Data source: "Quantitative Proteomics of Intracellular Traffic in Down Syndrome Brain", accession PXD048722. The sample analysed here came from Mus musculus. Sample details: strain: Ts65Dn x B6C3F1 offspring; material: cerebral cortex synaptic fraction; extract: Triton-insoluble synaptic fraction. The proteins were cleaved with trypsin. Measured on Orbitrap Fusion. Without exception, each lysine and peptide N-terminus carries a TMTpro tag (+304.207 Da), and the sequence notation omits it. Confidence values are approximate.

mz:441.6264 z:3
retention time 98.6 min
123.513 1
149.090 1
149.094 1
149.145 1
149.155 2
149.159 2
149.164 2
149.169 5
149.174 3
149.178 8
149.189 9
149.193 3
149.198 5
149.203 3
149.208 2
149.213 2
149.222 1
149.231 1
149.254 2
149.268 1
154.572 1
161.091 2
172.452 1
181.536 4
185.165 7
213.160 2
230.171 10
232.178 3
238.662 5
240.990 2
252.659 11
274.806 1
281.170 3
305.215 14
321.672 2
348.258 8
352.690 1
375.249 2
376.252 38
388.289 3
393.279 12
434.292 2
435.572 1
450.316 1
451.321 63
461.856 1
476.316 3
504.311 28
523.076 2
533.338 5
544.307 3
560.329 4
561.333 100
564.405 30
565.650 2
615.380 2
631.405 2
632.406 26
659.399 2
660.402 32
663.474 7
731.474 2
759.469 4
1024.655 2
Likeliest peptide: AQGVVLK - secure
Modified residues: only the fixed ones | Chemical formula: C48[13C]14H109N11[15N]4O15 | Intensity explained: 73% | Precursor neutral mass: 1321.857 Da
Fragment assignments:
ion	m/z
y1 +K	451.32
y2 +L	564.41
y3 +V	663.47
b1 +A	376.25
b2 +Q	504.31
b3 +G	561.33
b4 +V	660.40
b5 +V	759.47
y1-NH3	434.29
b3-NH3	544.31
a1	348.26
a2	476.32
a3	533.34
a4	632.41
a5	731.47
VL-CO internal	185.17
VL internal	213.16
tag ion	305.22